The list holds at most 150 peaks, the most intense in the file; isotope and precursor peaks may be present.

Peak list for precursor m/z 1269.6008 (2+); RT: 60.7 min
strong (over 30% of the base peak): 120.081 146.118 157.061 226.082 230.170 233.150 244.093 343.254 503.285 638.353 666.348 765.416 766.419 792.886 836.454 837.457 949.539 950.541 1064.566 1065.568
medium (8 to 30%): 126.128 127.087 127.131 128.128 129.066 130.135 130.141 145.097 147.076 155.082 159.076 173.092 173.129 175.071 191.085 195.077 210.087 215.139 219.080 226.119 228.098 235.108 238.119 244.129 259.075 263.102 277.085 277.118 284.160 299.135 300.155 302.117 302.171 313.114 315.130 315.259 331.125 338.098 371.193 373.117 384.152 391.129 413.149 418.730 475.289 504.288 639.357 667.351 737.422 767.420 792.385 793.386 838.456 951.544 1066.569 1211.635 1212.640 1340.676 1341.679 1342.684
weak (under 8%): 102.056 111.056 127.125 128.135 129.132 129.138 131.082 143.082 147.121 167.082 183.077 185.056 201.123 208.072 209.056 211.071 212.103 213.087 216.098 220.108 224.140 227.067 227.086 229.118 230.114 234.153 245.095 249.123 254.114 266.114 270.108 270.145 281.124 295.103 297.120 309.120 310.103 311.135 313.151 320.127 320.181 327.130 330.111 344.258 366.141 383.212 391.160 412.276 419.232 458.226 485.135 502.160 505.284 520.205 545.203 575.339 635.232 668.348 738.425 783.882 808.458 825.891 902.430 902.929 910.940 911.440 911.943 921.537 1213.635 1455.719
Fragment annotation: 343.254 b1 +[TMT6plex]-L, 503.285 b2 +C[Carbamidomethyl], 666.348 b3 +Y, 765.416 b4 +V, 836.454 b5 +A, 949.539 b6 +L, 1064.566 b7 +D, 1211.635 b8 +F, 1340.676 b9 +E, 201.123 y2-H2O, 315.259 a1, 475.289 a2, 638.353 a3, 737.422 a4, 808.458 a5, 921.537 a6, 212.103 int AAS-H2O, 226.119 int ATA-H2O, 230.114 int AAS, 244.129 int ATA, 300.155 int ALD, 302.117 int M[Oxidation]AT-H2O, 320.127 int M[Oxidation]AT, 520.205 int DFEQ, 102.056 imm E, 120.081 imm F, 230.170 cleaved tag, 126.128 reporter, 127.125 reporter, 127.131 reporter, 128.128 reporter, 128.135 reporter, 129.132 reporter, 129.138 reporter, 130.135 reporter, 130.141 reporter, 344.258 b1 iso1, 504.288 b2 iso1, 639.357 a3 iso1, 667.351 b3 iso1, 668.348 b3 iso2, 738.425 a4 iso1, 766.419 b4 iso1, 767.420 b4 iso2, 837.457 b5 iso1, 838.456 b5 iso2, 950.541 b6 iso1, 951.544 b6 iso2, 1065.568 b7 iso1, 1066.569 b7 iso2, 1212.640 b8 iso1, 1213.635 b8 iso2, 1341.679 b9 iso1, 1342.684 b9 iso2
Top candidate: [TMT6plex]-LC[Carbamidomethyl]YVALDFEQEM[Oxidation]ATAASSSSL, probability 0.90
Elemental formula: C106[13C]4H173N24[15N]O39S2; Calculated monoisotopic mass: 2537.1868 Da; Precursor error: +0.1 ppm; Cleavage: one end was not made by the enzyme; Residues whose order the peaks leave open: Q10-L21

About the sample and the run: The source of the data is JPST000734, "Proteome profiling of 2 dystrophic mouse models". Species sampled: Mus musculus. The sample: strain: C57BL/6 background; material: tibialis anterior muscle; health: mixed: healthy and Duchenne muscular dystrophy models; time: 80 weeks of age; multiplexed genotypes: wild type, mdx, mdx52 (3 mice each); fraction: IEF fraction 24. Enzyme: trypsin. MS/MS on Q Exactive, fragmentation by HCD.